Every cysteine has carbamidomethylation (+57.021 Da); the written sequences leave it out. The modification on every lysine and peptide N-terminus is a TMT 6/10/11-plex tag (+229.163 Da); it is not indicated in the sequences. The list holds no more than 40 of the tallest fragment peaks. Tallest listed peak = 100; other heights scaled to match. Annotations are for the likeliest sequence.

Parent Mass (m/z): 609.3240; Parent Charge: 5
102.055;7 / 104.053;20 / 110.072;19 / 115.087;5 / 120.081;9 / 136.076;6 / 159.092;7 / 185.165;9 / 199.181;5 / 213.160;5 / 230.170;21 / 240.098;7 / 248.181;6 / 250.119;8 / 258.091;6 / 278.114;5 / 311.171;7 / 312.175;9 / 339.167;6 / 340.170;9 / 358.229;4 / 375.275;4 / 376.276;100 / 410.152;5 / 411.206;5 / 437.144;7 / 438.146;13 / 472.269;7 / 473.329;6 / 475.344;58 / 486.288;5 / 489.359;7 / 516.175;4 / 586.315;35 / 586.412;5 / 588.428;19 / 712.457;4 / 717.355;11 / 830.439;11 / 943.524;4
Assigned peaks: no ion series assigned
Match: no peptide assigned

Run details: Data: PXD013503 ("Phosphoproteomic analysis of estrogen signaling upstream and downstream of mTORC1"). Sample origin: Homo sapiens. Sample conditions: strain: MCF-7; material: cells; mixed conditions: estrogen; estrogen plus rapamycin. Analysis was carried out on Q Exactive.